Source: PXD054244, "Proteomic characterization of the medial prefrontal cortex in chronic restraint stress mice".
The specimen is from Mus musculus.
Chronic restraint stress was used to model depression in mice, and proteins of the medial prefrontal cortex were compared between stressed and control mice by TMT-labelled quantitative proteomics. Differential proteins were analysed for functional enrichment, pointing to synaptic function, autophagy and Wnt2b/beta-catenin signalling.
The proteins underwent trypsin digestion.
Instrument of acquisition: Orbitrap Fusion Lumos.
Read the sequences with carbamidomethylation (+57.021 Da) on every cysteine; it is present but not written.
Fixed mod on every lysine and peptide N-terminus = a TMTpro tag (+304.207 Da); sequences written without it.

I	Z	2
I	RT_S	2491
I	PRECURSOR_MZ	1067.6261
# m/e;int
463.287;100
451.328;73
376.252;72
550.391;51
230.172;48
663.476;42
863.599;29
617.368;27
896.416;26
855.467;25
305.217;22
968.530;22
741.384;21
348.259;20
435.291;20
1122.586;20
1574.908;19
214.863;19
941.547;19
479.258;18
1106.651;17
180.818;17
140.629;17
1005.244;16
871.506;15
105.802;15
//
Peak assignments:
- 451.328: y1 +K
- 550.391: y2 +V
- 663.476: y3 +L
- 863.599: y5 +SL
- 1574.908: y14
- 376.252: b1 +A
- 463.287: b2 +S
- 617.368: b4 +PG
- 941.547: b8
- 871.506: y16-NH3++
- 348.259: a1
- 435.291: a2
- 305.217: tag ion
Assignment: ASPGPGGLSGGESLLVK
Reliability: secure, 99%
PTMs: only the fixed ones; Elemental formula: C82[13C]14H162N20[15N]4O29; Bond coverage: 9 of 16; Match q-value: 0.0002; Source protein: Striatin-4 (Strn4, P58404); Location: 222-238; Protein's organism: Mus musculus; Precursor neutral mass: 2133.238 Da; Residues the ladder does not order: P5-L8, S9-E12, S13-L14